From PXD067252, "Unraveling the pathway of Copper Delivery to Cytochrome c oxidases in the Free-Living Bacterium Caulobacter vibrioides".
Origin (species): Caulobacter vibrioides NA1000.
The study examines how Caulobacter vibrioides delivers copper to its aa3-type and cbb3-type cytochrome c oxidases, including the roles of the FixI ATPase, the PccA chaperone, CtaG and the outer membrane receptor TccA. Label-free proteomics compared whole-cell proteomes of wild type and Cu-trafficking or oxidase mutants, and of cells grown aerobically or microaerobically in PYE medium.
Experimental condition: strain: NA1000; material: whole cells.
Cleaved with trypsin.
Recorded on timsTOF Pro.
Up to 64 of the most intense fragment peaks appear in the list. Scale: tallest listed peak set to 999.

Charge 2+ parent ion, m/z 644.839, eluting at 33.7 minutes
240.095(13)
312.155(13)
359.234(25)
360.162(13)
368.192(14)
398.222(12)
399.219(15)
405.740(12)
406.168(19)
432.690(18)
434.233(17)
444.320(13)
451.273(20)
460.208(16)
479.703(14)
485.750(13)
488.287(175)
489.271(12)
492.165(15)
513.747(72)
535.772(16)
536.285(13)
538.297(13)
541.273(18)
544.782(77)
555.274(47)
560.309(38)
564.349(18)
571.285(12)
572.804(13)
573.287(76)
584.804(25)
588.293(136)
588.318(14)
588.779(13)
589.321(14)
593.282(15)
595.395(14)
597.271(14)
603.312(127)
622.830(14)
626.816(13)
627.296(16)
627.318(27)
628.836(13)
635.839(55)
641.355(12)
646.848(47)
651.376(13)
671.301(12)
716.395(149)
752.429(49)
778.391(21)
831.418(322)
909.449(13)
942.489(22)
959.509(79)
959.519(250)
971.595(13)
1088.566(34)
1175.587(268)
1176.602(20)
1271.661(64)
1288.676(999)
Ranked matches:
1. LSEKDIDEALR, probability 99%
PTMs: none; Source protein: Signal recognition particle protein (srp, A0A0H3CCF4); Location: 22-32; Organism: Caulobacter vibrioides; Peptide ends: one end was not made by the enzyme
Fragment assignments: 312.155 b3-H2O+; 359.234 y3+; 488.287 y4+; 535.772 y9-H2O++; 544.782 y9++; 555.274 b5-H2O+; 573.287 b5+; 588.293 y10++; 603.312 y5+; 635.839 p-H2O++; 716.395 y6+; 831.418 y7+; 942.489 y8-NH3+; 959.519 y8+; 1088.566 y9+; 1175.587 y10+; 1288.676 p+